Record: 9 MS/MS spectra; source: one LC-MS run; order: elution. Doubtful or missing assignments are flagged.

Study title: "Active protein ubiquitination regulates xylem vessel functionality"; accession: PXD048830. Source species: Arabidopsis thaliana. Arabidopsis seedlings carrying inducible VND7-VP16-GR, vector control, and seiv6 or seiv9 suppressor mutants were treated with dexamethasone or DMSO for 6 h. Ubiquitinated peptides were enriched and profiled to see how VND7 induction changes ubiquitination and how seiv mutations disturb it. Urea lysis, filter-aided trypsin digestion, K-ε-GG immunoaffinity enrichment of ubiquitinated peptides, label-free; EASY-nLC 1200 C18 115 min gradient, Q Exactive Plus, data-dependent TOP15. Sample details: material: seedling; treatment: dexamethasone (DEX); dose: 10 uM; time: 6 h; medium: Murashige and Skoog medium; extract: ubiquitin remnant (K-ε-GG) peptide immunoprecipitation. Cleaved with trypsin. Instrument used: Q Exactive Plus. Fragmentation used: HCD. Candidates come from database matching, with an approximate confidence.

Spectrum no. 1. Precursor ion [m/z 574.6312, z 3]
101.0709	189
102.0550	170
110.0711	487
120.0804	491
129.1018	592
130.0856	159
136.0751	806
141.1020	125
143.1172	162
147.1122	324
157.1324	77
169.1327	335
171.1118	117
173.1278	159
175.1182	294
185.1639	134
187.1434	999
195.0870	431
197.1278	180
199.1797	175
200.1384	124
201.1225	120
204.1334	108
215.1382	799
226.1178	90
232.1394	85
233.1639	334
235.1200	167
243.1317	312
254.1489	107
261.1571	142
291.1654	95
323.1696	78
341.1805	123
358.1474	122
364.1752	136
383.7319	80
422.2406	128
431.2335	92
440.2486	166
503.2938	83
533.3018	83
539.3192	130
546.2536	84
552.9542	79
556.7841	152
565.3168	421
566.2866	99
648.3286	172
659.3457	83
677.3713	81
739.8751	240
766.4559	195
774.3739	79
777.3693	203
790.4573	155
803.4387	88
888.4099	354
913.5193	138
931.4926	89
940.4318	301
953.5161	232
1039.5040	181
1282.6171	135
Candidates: {"LEPVGSVVYEDK(gg)SGK as its M+1 isotope": "secure"}
Calculated monoisotopic mass: 1719.8679 Da
Intensity explained: 38%
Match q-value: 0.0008
Annotated peaks:
101.0709	189	none
102.0550	170	immonium E
110.0711	487	none
120.0804	491	none
129.1018	592	y1-H2O
130.0856	159	y1-NH3
136.0751	806	immonium Y
141.1020	125	none
143.1172	162	none
147.1122	324	y1
157.1324	77	none
169.1327	335	none
171.1118	117	none
173.1278	159	none
175.1182	294	none
185.1639	134	none
187.1434	999	none
195.0870	431	none
197.1278	180	none
199.1797	175	none
200.1384	124	none
201.1225	120	none
204.1334	108	y2
215.1382	799	a2
226.1178	90	none
232.1394	85	none
233.1639	334	none
235.1200	167	none
243.1317	312	b2
254.1489	107	PVG internal
261.1571	142	none
291.1654	95	y3
323.1696	78	none
341.1805	123	PVGS internal
358.1474	122	none
364.1752	136	none
383.7319	80	none
422.2406	128	none
431.2335	92	none
440.2486	166	PVGSV internal
503.2938	83	none
533.3018	83	y4
539.3192	130	PVGSVV internal
546.2536	84	none
552.9542	79	none
556.7841	152	none
565.3168	421	none
566.2866	99	none
648.3286	172	y5
659.3457	83	none
677.3713	81	none
739.8751	240	y13^2+
766.4559	195	none
774.3739	79	none
777.3693	203	y6
790.4573	155	none
803.4387	88	none
888.4099	354	none
913.5193	138	none
931.4926	89	none
940.4318	301	y7
953.5161	232	none
1039.5040	181	y8
1282.6171	135	y11

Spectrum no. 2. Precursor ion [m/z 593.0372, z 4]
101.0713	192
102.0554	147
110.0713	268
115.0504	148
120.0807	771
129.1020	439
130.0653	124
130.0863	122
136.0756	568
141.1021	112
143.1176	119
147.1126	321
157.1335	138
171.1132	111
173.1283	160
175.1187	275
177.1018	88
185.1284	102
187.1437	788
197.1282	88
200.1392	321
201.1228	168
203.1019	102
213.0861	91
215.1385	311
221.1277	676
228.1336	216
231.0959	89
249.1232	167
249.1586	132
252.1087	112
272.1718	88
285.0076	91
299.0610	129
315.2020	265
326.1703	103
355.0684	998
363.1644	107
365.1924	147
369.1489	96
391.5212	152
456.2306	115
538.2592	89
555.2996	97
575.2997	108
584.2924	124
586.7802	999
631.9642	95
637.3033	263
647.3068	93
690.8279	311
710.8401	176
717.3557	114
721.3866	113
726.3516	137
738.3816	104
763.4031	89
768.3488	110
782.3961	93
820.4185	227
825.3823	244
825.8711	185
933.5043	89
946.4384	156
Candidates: {"TFNIK(gg)NDFTPEEEEEVRR as its M+2 isotope": "secure"}
Calculated monoisotopic mass: 2366.1139 Da
Intensity explained: 31%
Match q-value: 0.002
Annotated peaks:
101.0713	192	none
102.0554	147	immonium E
110.0713	268	none
115.0504	148	none
120.0807	771	immonium F
129.1020	439	none
130.0653	124	none
130.0863	122	none
136.0756	568	none
141.1021	112	none
143.1176	119	none
147.1126	321	none
157.1335	138	none
171.1132	111	none
173.1283	160	none
175.1187	275	y1
177.1018	88	none
185.1284	102	none
187.1437	788	none
197.1282	88	none
200.1392	321	none
201.1228	168	none
203.1019	102	none
213.0861	91	none
215.1385	311	none
221.1277	676	a2
228.1336	216	none
231.0959	89	none
249.1232	167	b2
249.1586	132	none
252.1087	112	none
272.1718	88	none
285.0076	91	none
299.0610	129	none
315.2020	265	none
326.1703	103	none
355.0684	998	none
363.1644	107	b3
365.1924	147	none
369.1489	96	none
391.5212	152	y9^3+
456.2306	115	none
538.2592	89	y8^2+
555.2996	97	none
575.2997	108	none
584.2924	124	none
586.7802	999	y9^2+
631.9642	95	none
637.3033	263	y10^2+
647.3068	93	none
690.8279	311	none
710.8401	176	y11^2+
717.3557	114	none
721.3866	113	none
726.3516	137	none
738.3816	104	none
763.4031	89	none
768.3488	110	y12^2+
782.3961	93	none
820.4185	227	none
825.3823	244	y13^2+
825.8711	185	none
933.5043	89	none
946.4384	156	y14^2+

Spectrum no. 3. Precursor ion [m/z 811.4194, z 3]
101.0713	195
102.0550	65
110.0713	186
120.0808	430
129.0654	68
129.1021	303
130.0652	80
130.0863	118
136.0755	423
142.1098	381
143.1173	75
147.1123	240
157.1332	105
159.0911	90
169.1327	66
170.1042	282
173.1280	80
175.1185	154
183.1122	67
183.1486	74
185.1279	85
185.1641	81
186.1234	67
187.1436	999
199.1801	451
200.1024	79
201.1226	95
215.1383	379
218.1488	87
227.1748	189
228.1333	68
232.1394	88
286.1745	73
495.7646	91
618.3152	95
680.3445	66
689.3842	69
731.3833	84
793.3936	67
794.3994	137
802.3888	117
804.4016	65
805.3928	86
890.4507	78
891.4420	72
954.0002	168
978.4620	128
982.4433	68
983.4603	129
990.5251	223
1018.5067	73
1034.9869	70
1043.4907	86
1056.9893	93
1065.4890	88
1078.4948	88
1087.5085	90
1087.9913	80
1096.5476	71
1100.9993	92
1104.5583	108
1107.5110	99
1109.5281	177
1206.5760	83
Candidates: {"LIGDAAK(gg)NQVAMNPVNTVFDAK as its M+2 isotope": "favoured", "LIGDAAK(gg)N(deam)QVAMNPVNTVFDAK as its M+1 isotope": "outside chance"}
The 1 Da shift has two readings: isotope or deamidation.
Annotated peaks (top candidate):
101.0713	195	immonium Q
102.0550	65	none
110.0713	186	none
120.0808	430	immonium F
129.0654	68	none
129.1021	303	y1-H2O
130.0652	80	none
130.0863	118	y1-NH3
136.0755	423	none
142.1098	381	none
143.1173	75	none
147.1123	240	y1
157.1332	105	none
159.0911	90	none
169.1327	66	none
170.1042	282	none
173.1280	80	none
175.1185	154	none
183.1122	67	none
183.1486	74	none
185.1279	85	none
185.1641	81	none
186.1234	67	none
187.1436	999	none
199.1801	451	a2
200.1024	79	none
201.1226	95	y2-NH3
215.1383	379	none
218.1488	87	y2
227.1748	189	b2
228.1333	68	none
232.1394	88	none
286.1745	73	none
495.7646	91	y9^2+
618.3152	95	none
680.3445	66	none
689.3842	69	none
731.3833	84	none
793.3936	67	none
794.3994	137	y7
802.3888	117	none
804.4016	65	none
805.3928	86	none
890.4507	78	none
891.4420	72	none
954.0002	168	none
978.4620	128	none
982.4433	68	none
983.4603	129	none
990.5251	223	y9
1018.5067	73	none
1034.9869	70	none
1043.4907	86	none
1056.9893	93	none
1065.4890	88	none
1078.4948	88	none
1087.5085	90	none
1087.9913	80	none
1096.5476	71	none
1100.9993	92	none
1104.5583	108	y10
1107.5110	99	none
1109.5281	177	none
1206.5760	83	none

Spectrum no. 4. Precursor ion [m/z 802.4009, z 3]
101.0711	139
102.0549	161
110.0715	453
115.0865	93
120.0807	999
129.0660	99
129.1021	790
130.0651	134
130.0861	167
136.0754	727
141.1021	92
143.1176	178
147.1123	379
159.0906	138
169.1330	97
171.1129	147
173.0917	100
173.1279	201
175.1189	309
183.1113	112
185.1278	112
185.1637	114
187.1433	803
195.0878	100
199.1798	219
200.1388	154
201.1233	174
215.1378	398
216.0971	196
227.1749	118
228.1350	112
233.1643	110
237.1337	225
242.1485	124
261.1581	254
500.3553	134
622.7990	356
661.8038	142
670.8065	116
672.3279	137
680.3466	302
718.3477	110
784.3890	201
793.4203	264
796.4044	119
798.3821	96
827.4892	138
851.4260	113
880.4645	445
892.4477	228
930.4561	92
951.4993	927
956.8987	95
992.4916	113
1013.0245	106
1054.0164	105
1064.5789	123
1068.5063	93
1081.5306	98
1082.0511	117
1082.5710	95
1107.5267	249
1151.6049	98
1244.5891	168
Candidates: {"VHQK(gg)GGETSTNSIASIFAWTR as its M+1 isotope": "uncertain", "VHQK(gg)GGETSTN(deam)SIASIFAWTR": "outside chance", "VHQ(deam)K(gg)GGETSTNSIASIFAWTR": "outside chance"}
The 1 Da shift has two readings: isotope or deamidation.
From protein: Cytosolic isocitrate dehydrogenase [NADP] (CICDH, Q9SRZ6)
Annotated peaks (top candidate):
101.0711	139	immonium Q
102.0549	161	immonium E
110.0715	453	immonium H
115.0865	93	none
120.0807	999	immonium F
129.0660	99	none
129.1021	790	none
130.0651	134	none
130.0861	167	none
136.0754	727	none
141.1021	92	none
143.1176	178	none
147.1123	379	none
159.0906	138	immonium W
169.1330	97	none
171.1129	147	none
173.0917	100	none
173.1279	201	none
175.1189	309	y1
183.1113	112	none
185.1278	112	none
185.1637	114	none
187.1433	803	none
195.0878	100	none
199.1798	219	none
200.1388	154	none
201.1233	174	none
215.1378	398	none
216.0971	196	none
227.1749	118	none
228.1350	112	none
233.1643	110	none
237.1337	225	b2
242.1485	124	none
261.1581	254	none
500.3553	134	none
622.7990	356	none
661.8038	142	b12-H2O^2+
670.8065	116	b12^2+
672.3279	137	none
680.3466	302	y5
718.3477	110	b13-H2O^2+
784.3890	201	none
793.4203	264	y6
796.4044	119	precursor-NH3^3+
798.3821	96	none
827.4892	138	none
851.4260	113	none
880.4645	445	y7
892.4477	228	none
930.4561	92	none
951.4993	927	y8
956.8987	95	none
992.4916	113	none
1013.0245	106	none
1054.0164	105	none
1064.5789	123	y9
1068.5063	93	none
1081.5306	98	none
1082.0511	117	none
1082.5710	95	none
1107.5267	249	none
1151.6049	98	y10
1244.5891	168	none

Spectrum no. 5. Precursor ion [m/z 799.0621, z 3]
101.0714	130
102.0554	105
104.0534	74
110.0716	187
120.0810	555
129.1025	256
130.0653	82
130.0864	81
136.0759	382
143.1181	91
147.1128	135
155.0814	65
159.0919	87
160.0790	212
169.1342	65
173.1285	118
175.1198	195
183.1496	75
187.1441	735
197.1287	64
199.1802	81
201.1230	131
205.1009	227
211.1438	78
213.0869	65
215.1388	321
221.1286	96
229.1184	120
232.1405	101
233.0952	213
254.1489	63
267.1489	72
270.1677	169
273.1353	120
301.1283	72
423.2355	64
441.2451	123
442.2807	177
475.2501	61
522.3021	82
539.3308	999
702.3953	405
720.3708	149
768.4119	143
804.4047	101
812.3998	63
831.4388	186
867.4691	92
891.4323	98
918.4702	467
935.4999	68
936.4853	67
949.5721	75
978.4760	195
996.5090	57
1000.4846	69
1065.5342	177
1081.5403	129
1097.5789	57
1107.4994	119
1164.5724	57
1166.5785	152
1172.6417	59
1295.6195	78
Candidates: {"MTPTK(gg)PMVVETFSEYPPLGR as its M+1 isotope": "secure"}
Calculated monoisotopic mass: 2393.1759 Da
Intensity explained: 57%
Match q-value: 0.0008
Annotated peaks:
101.0714	130	none
102.0554	105	immonium E
104.0534	74	immonium M
110.0716	187	none
120.0810	555	immonium F
129.1025	256	none
130.0653	82	none
130.0864	81	none
136.0759	382	immonium Y
143.1181	91	none
147.1128	135	none
155.0814	65	none
159.0919	87	none
160.0790	212	none
169.1342	65	none
173.1285	118	none
175.1198	195	y1
183.1496	75	PL-CO internal
187.1441	735	none
197.1287	64	none
199.1802	81	none
201.1230	131	VE-CO internal
205.1009	227	a2
211.1438	78	PL internal
213.0869	65	none
215.1388	321	none
221.1286	96	none
229.1184	120	VE internal
232.1405	101	y2
233.0952	213	b2
254.1489	63	none
267.1489	72	none
270.1677	169	y5^2+
273.1353	120	none
301.1283	72	none
423.2355	64	PTK(gg)-H2O internal
441.2451	123	PTK(gg) internal
442.2807	177	y4
475.2501	61	none
522.3021	82	y5-NH3
539.3308	999	y5
702.3953	405	y6
720.3708	149	none
768.4119	143	PTK(gg)PMV internal
804.4047	101	y14-NH3^2+
812.3998	63	none
831.4388	186	y7
867.4691	92	none
891.4323	98	none
918.4702	467	y8
935.4999	68	none
936.4853	67	none
949.5721	75	none
978.4760	195	none
996.5090	57	none
1000.4846	69	b8
1065.5342	177	y9
1081.5403	129	y18^2+
1097.5789	57	none
1107.4994	119	none
1164.5724	57	none
1166.5785	152	y10
1172.6417	59	none
1295.6195	78	y11

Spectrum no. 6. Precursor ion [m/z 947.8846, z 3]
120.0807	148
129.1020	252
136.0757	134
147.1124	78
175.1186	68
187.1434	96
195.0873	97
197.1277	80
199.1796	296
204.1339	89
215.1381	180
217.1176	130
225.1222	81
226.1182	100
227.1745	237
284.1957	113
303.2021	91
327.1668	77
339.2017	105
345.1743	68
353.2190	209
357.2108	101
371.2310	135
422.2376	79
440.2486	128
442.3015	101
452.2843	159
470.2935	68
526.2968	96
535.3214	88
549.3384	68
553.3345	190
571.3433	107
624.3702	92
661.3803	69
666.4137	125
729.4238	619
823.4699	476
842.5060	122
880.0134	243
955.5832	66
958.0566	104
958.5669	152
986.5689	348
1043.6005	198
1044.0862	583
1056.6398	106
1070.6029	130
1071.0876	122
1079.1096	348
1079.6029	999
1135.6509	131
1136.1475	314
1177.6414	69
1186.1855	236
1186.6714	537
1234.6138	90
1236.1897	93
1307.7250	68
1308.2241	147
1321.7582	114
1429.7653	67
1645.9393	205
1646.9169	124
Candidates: {"LLGSVTIAN(deam)GGVLPNIHQTLLPSK(gg)VGK": "favoured", "LLGSVTIANGGVLPNIHQTLLPSK(gg)VGK as its M+1 isotope": "outside chance"}
The 1 Da shift has two readings: isotope or deamidation.
Annotated peaks (top candidate):
120.0807	148	none
129.1020	252	y1-H2O
136.0757	134	none
147.1124	78	y1
175.1186	68	none
187.1434	96	TI-CO internal
195.0873	97	none
197.1277	80	TI-H2O internal
199.1796	296	a2
204.1339	89	y2
215.1381	180	TI internal
217.1176	130	none
225.1222	81	none
226.1182	100	none
227.1745	237	b2
284.1957	113	b3
303.2021	91	y3
327.1668	77	none
339.2017	105	none
345.1743	68	GSVT internal
353.2190	209	b4-H2O
357.2108	101	LGSV internal
371.2310	135	b4
422.2376	79	none
440.2486	128	none
442.3015	101	a5
452.2843	159	b5-H2O
470.2935	68	b5
526.2968	96	PSK(gg)V internal
535.3214	88	none
549.3384	68	none
553.3345	190	b6-H2O
571.3433	107	b6
624.3702	92	none
661.3803	69	y11^2+
666.4137	125	b7-H2O
729.4238	619	y6
823.4699	476	y14^2+
842.5060	122	y7
880.0134	243	y15^2+
955.5832	66	y8
958.0566	104	y17^2+
958.5669	152	y17^2+ isotope
986.5689	348	y18^2+
1043.6005	198	none
1044.0862	583	y19^2+
1056.6398	106	y9
1070.6029	130	y20-H2O^2+
1071.0876	122	y20-NH3^2+
1079.1096	348	none
1079.6029	999	y20^2+
1135.6509	131	none
1136.1475	314	y21^2+
1177.6414	69	none
1186.1855	236	none
1186.6714	537	y22^2+
1234.6138	90	none
1236.1897	93	y23^2+
1307.7250	68	none
1308.2241	147	y25^2+
1321.7582	114	y11
1429.7653	67	none
1645.9393	205	y14
1646.9169	124	none

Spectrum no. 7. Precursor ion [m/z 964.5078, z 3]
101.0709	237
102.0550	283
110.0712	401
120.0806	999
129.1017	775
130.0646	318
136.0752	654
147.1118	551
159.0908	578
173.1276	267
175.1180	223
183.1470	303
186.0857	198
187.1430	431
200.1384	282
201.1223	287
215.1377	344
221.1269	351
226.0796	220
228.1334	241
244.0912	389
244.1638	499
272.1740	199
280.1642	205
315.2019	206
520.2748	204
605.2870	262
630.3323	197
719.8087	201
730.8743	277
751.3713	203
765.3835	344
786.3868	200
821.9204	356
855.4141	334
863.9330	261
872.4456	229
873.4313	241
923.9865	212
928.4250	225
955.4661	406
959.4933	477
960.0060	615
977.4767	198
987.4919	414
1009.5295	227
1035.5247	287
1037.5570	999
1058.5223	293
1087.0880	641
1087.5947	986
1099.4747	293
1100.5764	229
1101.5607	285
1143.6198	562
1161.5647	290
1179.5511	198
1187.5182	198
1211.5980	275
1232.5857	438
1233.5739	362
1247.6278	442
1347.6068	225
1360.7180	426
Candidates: {"KAFEEAEK(gg)NAPSIIFIDEIDSIAPK as its M+2 isotope": "probable", "K(gg)AFEEAEKNAPSIIFIDEIDSIAPK as its M+2 isotope": "outside chance"}
The peaks do not settle the modification site.
Calculated monoisotopic mass: 2888.4808 Da
Intensity explained: 31%
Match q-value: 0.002
Annotated peaks (top candidate):
101.0709	237	none
102.0550	283	immonium E
110.0712	401	none
120.0806	999	immonium F
129.1017	775	y1-H2O
130.0646	318	none
136.0752	654	none
147.1118	551	y1
159.0908	578	none
173.1276	267	none
175.1180	223	none
183.1470	303	none
186.0857	198	none
187.1430	431	none
200.1384	282	b2
201.1223	287	none
215.1377	344	none
221.1269	351	none
226.0796	220	none
228.1334	241	none
244.0912	389	none
244.1638	499	y2
272.1740	199	none
280.1642	205	none
315.2019	206	y3
520.2748	204	none
605.2870	262	b5
630.3323	197	y6
719.8087	201	none
730.8743	277	none
751.3713	203	none
765.3835	344	b13^2+
786.3868	200	none
821.9204	356	b14^2+
855.4141	334	none
863.9330	261	none
872.4456	229	none
873.4313	241	none
923.9865	212	none
928.4250	225	none
955.4661	406	none
959.4933	477	none
960.0060	615	none
977.4767	198	none
987.4919	414	y9
1009.5295	227	none
1035.5247	287	none
1037.5570	999	none
1058.5223	293	none
1087.0880	641	none
1087.5947	986	none
1099.4747	293	none
1100.5764	229	y10
1101.5607	285	none
1143.6198	562	none
1161.5647	290	b9
1179.5511	198	b20-NH3^2+
1187.5182	198	none
1211.5980	275	none
1232.5857	438	b10
1233.5739	362	none
1247.6278	442	y11
1347.6068	225	none
1360.7180	426	y12

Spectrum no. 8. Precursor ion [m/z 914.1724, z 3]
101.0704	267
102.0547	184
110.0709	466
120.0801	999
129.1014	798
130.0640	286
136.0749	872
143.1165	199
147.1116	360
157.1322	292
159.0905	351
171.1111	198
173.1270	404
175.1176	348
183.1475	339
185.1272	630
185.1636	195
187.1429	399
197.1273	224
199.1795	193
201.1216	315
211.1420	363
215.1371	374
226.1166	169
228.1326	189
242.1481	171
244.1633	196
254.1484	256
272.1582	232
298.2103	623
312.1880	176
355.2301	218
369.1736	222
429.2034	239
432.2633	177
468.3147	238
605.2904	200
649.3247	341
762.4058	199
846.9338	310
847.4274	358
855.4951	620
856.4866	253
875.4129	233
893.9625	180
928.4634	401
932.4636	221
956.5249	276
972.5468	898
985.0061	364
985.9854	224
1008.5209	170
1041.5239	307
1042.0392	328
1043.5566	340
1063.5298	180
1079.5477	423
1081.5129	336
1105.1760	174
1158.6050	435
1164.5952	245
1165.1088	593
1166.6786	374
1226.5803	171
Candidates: {"IASIQNQLASLSIK(gg)DAPIIGSFNPK as its M+1 isotope": "favoured", "IASIQN(deam)QLASLSIK(gg)DAPIIGSFNPK": "outside chance"}
The 1 Da shift has two readings: isotope or deamidation.
Annotated peaks (top candidate):
101.0704	267	immonium Q
102.0547	184	none
110.0709	466	none
120.0801	999	immonium F
129.1014	798	y1-H2O
130.0640	286	none
136.0749	872	none
143.1165	199	none
147.1116	360	y1
157.1322	292	a2
159.0905	351	none
171.1111	198	none
173.1270	404	none
175.1176	348	none
183.1475	339	none
185.1272	630	b2
185.1636	195	none
187.1429	399	none
197.1273	224	none
199.1795	193	none
201.1216	315	none
211.1420	363	none
215.1371	374	none
226.1166	169	none
228.1326	189	none
242.1481	171	none
244.1633	196	y2
254.1484	256	b3-H2O
272.1582	232	b3
298.2103	623	none
312.1880	176	none
355.2301	218	none
369.1736	222	none
429.2034	239	K(gg)DA internal
432.2633	177	none
468.3147	238	none
605.2904	200	none
649.3247	341	y6
762.4058	199	y7
846.9338	310	none
847.4274	358	none
855.4951	620	none
856.4866	253	none
875.4129	233	none
893.9625	180	none
928.4634	401	none
932.4636	221	none
956.5249	276	none
972.5468	898	y9
985.0061	364	none
985.9854	224	none
1008.5209	170	none
1041.5239	307	none
1042.0392	328	none
1043.5566	340	none
1063.5298	180	none
1079.5477	423	none
1081.5129	336	none
1105.1760	174	none
1158.6050	435	y11
1164.5952	245	none
1165.1088	593	none
1166.6786	374	none
1226.5803	171	none

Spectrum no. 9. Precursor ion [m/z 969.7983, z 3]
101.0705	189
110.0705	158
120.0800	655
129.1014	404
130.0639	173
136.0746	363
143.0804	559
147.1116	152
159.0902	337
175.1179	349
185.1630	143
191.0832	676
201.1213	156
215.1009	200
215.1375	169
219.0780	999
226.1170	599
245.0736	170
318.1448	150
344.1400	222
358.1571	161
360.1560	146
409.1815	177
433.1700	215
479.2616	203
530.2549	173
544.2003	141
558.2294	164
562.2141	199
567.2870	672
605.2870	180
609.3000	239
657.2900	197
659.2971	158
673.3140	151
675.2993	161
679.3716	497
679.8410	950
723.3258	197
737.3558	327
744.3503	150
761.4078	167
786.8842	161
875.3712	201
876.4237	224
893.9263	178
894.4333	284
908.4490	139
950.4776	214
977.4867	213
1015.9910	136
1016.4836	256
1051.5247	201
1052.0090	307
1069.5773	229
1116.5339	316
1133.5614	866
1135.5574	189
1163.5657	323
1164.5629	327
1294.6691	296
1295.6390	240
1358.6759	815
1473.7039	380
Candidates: {"SMVDELEAMLDVVDPQPQGK(gg)SLSM(ox)R as its M+2 isotope": "secure"}
Calculated monoisotopic mass: 2904.3667 Da
Intensity explained: 64%
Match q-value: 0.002
Annotated peaks:
101.0705	189	immonium Q
110.0705	158	none
120.0800	655	none
129.1014	404	none
130.0639	173	none
136.0746	363	none
143.0804	559	none
147.1116	152	none
159.0902	337	none
175.1179	349	y1
185.1630	143	none
191.0832	676	a2
201.1213	156	SL internal
215.1009	200	VD internal
215.1375	169	none
219.0780	999	b2
226.1170	599	PQ internal
245.0736	170	DE internal
318.1448	150	b3
344.1400	222	VDE internal
358.1571	161	DEL internal
360.1560	146	MLD internal
409.1815	177	y3
433.1700	215	b4
479.2616	203	none
530.2549	173	none
544.2003	141	b5-H2O
558.2294	164	none
562.2141	199	b5
567.2870	672	y9^2+
605.2870	180	none
609.3000	239	y5
657.2900	197	b6-H2O
659.2971	158	none
673.3140	151	none
675.2993	161	b6
679.3716	497	none
679.8410	950	y11^2+
723.3258	197	none
737.3558	327	y12^2+
744.3503	150	none
761.4078	167	none
786.8842	161	y13^2+
875.3712	201	b8
876.4237	224	none
893.9263	178	y15^2+
894.4333	284	y15^2+ isotope
908.4490	139	y7
950.4776	214	y16^2+
977.4867	213	none
1015.9910	136	y17^2+
1016.4836	256	y17^2+ isotope
1051.5247	201	y18^2+
1052.0090	307	none
1069.5773	229	none
1116.5339	316	y9-NH3
1133.5614	866	y9
1135.5574	189	none
1163.5657	323	y20-H2O^2+
1164.5629	327	none
1294.6691	296	y11-CH4SO
1295.6390	240	none
1358.6759	815	y11
1473.7039	380	y12